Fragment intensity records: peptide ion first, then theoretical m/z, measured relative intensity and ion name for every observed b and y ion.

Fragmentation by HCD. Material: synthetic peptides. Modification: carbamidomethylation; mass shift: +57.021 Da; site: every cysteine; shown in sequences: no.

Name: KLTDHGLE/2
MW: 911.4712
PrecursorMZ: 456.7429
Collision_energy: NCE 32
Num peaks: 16
148.0604 64 y1
242.1863 12 b2
261.1445 23 y2
298.1635 73 b5++
318.1660 73 y3
326.6743 100 b6++
343.2340 6 b3
383.2163 21 b7++
455.2249 52 y4
458.2609 15 b4
570.2518 18 y5
595.3198 26 b5
652.3413 68 b6
671.2995 85 y6
765.4254 15 b7
784.3835 91 y7

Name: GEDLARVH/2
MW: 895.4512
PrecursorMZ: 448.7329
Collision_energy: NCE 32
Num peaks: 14
156.0768 72 y1
187.0713 47 b2
241.6453 2 y4++
255.1452 9 y2
298.1874 16 y5++
302.0983 42 b3
355.7008 17 y6++
411.2463 10 y3
420.2221 5 y7++
482.2834 85 y4
595.3674 47 y5
642.3206 21 b6
710.3944 100 y6
741.3890 6 b7

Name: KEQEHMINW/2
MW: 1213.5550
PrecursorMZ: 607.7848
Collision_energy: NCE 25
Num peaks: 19
205.0972 25 y1
258.1448 3 b2
319.1401 67 y2
326.6561 5 b5++
386.2034 3 b3
392.1763 15 b6++
432.2242 8 y3
448.7184 18 b7++
505.7398 100 b8++
515.2460 9 b4
563.2646 7 y4
652.3049 30 b5
700.3235 8 y5
783.3454 39 b6
829.3661 4 y6
896.4294 93 b7
957.4247 6 y7
1010.4724 27 b8
1086.4673 9 y8

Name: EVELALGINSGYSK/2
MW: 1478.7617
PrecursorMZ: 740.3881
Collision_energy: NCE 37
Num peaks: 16
147.1128 12 y1
229.1183 69 b2
234.1448 42 y2
358.1609 65 b3
397.2082 29 y3
454.2296 45 y4
471.2449 14 b4
541.2617 59 y5
542.2820 16 b5
655.3046 66 y6
768.3887 19 y7
825.4101 100 y8
938.4942 56 y9
1009.5313 41 y10
1122.6154 13 y11
1251.6580 8 y12

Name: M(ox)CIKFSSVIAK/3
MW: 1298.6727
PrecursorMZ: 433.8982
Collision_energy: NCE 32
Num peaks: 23
147.1128 71 y1
166.1206 6 y3++
215.6548 4 y4++
218.1499 100 y2
259.1708 1 y5++
275.1298 1 b4++
308.0733 35 b2
331.2340 75 y3
348.6640 2 b5++
392.1800 2 b6++
421.1574 31 b3
430.3024 31 y4
440.2686 15 y8++
496.8106 3 y9++
517.3344 41 y5
576.8259 10 y10++
604.3665 48 y6
696.3207 3 b5
751.4349 35 y7
783.3528 1 b6
870.3848 6 b7
879.5298 8 y8
969.4532 5 b8

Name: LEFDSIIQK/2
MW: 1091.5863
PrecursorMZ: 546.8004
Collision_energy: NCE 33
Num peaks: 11
147.1128 12 y1
243.1339 65 b2
275.1714 30 y2
388.2554 33 y3
501.3395 7 y4
588.3715 31 y5
592.2613 4 b5
703.3985 34 y6
705.3454 3 b6
850.4669 100 y7
979.5095 34 y8

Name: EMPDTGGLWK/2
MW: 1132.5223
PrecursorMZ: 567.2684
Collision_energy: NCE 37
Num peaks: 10
147.1128 42 y1
261.0904 11 b2
333.1921 77 y2
437.2269 62 y8++
446.2762 9 y3
503.2976 17 y4
560.3191 36 y5
661.3668 96 y6
776.3937 100 y7
873.4465 94 y8

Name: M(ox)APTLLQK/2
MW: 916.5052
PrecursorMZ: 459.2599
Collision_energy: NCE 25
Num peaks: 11
147.1128 5 y1
219.0798 35 b2
275.1714 4 y2
350.2236 28 y6++
388.2554 4 y3
501.3395 3 y4
530.2643 1 b5
602.3872 5 y5
643.3484 2 b6
699.4399 100 y6
770.4771 6 y7

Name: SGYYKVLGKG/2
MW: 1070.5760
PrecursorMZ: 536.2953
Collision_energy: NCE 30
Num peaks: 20
145.0608 32 b2
204.1343 41 y2
261.1557 69 y3
300.1448 4 b5++
308.1241 94 b3
374.2398 38 y4
382.7369 20 y7++
464.2686 98 y8++
471.1874 19 b4
473.3082 47 y5
492.7793 66 y9++
498.7793 13 b9++
599.2824 12 b5
601.4032 67 y6
698.3508 47 b6
764.4665 100 y7
811.4349 50 b7
868.4564 38 b8
927.5298 23 y8
984.5513 8 y9

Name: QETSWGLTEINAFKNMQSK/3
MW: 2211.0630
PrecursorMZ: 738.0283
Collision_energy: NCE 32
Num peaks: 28
147.1128 14 y1
234.1448 33 y2
247.1256 2 y4++
258.1085 41 b2
359.1561 8 b3
362.2034 10 y3
368.1945 2 y6++
441.7287 2 y7++
446.1881 6 b4
477.2473 7 y8++
493.2439 9 y4
534.2687 11 y9++
590.8108 21 y10++
607.2868 32 y5
655.3321 17 y11++
705.8559 44 y12++
735.3818 32 y6
762.3979 13 y13++
790.9087 100 y14++
882.4502 32 y7
883.9484 31 y15++
927.4644 13 y16++
953.4873 24 y8
977.9882 17 y17++
1067.5303 53 y9
1180.6143 19 y10
1309.6569 11 y11
1410.7046 8 y12

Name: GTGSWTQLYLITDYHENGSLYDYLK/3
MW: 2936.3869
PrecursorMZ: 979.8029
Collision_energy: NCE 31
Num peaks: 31
147.1128 67 y1
159.0764 42 b2
260.1969 51 y2
303.1299 30 b4
423.2602 73 y3
489.2092 18 b5
538.2871 45 y4
590.2569 15 b6
669.8199 38 y11++
701.3505 31 y5
751.3515 43 y12++
808.8650 12 y13++
831.3995 25 b8
859.3889 68 y14++
901.4666 17 y7
915.9308 61 y15++
958.4880 31 y8
972.4729 58 y16++
1054.0045 100 y17++
1072.5310 59 y9
1110.5466 55 y18++
1174.5759 33 y19++
1201.5735 70 y10
1220.6310 10 b11
1225.0997 41 y20++
1338.6324 63 y11
1501.6958 38 y12
1616.7228 25 y13
1717.7704 51 y14
1830.8545 23 y15
1943.9385 11 y16

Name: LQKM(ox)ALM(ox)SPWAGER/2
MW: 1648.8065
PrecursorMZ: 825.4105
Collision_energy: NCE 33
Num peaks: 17
175.1190 35 y1
242.1499 100 b2
361.1830 33 y3
370.2449 15 b3
432.2201 26 y4
517.2803 22 b4
588.3174 13 b5
618.2994 13 y5
701.4014 13 b6
704.8392 74 y12++
715.3522 81 y6
768.8685 13 y13++
802.3842 80 y7
949.4196 63 y8
1062.5037 43 y9
1133.5408 81 y10
1408.6711 19 y12